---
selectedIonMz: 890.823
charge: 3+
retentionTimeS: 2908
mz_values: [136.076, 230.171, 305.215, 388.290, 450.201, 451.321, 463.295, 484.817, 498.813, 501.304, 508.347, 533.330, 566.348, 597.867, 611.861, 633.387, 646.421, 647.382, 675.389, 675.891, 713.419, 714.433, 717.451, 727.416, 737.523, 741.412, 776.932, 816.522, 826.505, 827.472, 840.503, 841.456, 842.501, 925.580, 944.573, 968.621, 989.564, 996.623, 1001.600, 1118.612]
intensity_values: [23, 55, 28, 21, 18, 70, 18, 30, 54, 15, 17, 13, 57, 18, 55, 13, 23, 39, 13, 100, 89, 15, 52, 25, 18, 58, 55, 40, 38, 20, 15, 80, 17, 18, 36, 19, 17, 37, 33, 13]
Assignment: [+304.2071]-K[+304.2071]MGAPEAGMAEYLFDK[+304.2071]
Posterior probability: 0.99
Matched intensity: 64% | Residues the ladder does not order: M2-G3, P5-E6
Interpreted peaks:
* 136.076 = Y immonium
* 305.215 = intact tag
* 451.321 = y1
* 463.295 = b3²⁺
* 498.813 = b4²⁺
* 566.348 = y2
* 611.861 = b6²⁺
* 647.382 = b7²⁺
* 675.891 = b8²⁺
* 713.419 = y3
* 737.523 = b1
* 741.412 = b9²⁺
* 776.932 = b10²⁺
* 826.505 = y4
* 841.456 = b11²⁺
* 925.580 = b3
* 968.621 = a4
* 989.564 = y5
* 996.623 = b4
* 1118.612 = y6

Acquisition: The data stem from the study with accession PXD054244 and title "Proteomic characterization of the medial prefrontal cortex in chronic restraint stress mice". The specimen is from Mus musculus. The protein sample was treated with trypsin for digestion. Acquisition instrument: Orbitrap Fusion Lumos.